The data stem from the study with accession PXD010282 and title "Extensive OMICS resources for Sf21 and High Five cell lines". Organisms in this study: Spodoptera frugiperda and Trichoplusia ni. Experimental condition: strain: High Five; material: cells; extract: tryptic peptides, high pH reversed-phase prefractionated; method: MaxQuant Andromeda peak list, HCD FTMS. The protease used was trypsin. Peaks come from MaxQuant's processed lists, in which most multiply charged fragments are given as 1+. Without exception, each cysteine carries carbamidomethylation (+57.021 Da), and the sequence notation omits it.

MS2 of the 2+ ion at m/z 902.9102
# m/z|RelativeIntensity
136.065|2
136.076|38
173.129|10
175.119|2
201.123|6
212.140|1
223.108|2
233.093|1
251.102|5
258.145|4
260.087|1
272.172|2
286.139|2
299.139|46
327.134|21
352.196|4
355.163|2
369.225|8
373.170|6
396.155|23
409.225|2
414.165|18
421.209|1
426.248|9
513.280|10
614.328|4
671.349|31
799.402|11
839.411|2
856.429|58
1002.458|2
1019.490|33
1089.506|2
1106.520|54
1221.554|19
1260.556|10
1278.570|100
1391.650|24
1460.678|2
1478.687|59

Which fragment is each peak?
y1: 175.12
y2: 272.17
y3: 369.23
y4: 426.25
y5: 513.28
y6: 614.33
y7: 671.35
y8: 799.40
y9: 856.43
y10: 1019.49
y11: 1106.52
y12: 1221.55
y13: 1278.57
y14: 1391.65
y15: 1478.69
b2: 327.13
b3: 414.17
y3-17: 352.20
y4-17: 409.23
y9-17: 839.41
y10-17: 1002.46
y11-17: 1089.51
y13-18: 1260.56
y15-18: 1460.68
b3-18: 396.16
a2: 299.14
int(SL-28): 173.13
int(SL): 201.12
int(YS-28): 223.11
int(YS-18): 233.09
int(YS): 251.10
int(SLG): 258.15
int(GDS): 260.09
int(LGD): 286.14
int(SLGD): 373.17
int(YSLG): 421.21
imm(Y): 136.08

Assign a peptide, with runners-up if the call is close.
YYSLGDSYGQGTSGPPR 99%

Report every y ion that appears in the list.
y1, y2, y3, y4, y5, y6, y7, y8, y9, y10, y11, y12, y13, y14 and y15.

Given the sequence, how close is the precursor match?
Since the calculated m/z is 902.9105, the error works out to -0.3 ppm.

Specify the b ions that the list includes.
b2 and b3.